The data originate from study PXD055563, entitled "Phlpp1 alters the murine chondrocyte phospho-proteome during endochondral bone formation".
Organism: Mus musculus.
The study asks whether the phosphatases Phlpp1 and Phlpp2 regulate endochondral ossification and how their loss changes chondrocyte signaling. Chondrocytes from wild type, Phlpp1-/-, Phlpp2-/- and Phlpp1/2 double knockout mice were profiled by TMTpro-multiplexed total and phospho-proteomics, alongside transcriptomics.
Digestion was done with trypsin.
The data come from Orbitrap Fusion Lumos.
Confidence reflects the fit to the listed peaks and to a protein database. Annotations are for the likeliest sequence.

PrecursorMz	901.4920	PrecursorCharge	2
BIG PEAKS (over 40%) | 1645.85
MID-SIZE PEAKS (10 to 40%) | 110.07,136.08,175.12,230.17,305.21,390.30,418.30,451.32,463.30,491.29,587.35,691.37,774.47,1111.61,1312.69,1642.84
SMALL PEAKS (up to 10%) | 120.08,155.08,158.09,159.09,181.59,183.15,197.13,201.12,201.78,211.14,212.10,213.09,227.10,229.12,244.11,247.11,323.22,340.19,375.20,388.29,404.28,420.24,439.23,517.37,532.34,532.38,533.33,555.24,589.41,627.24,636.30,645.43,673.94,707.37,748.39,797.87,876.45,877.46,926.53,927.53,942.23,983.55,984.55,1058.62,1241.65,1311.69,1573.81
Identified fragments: [(175.12, "y1+ +R"), (375.20, "y3+ +AE"), (587.35, "y5+ +VL"), (926.53, "y8+ +PLE"), (983.55, "y9+ +G"), (1111.61, "y11+ +GA"), (1311.69, "y13+ +AE"), (491.29, "b1+ +(tmtpro)-W"), (691.37, "b3+ +AE"), (748.39, "b4+ +G"), (876.45, "b6+ +AG"), (158.09, "y1-NH3+"), (463.30, "a1+"), (340.19, "internal-PLE"), (159.09, "imm. W"), (305.21, "cleaved tag")]
Putative peptide: (tmtpro)-WAEGAGPLEVLAER, probability 99%
Mods: a TMTpro tag on the N-terminus
Formula: C75[13C]7H129N19[15N]2O24
Theoretical neutral mass: 1800.9695 Da
Bonds covered: 8 of 13
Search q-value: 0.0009
Taxon: Mus musculus
Observed mass: 1800.969 Da
Order not fixed by the main ion series: A2-E3, P7-E9, V10-L11, A12-E13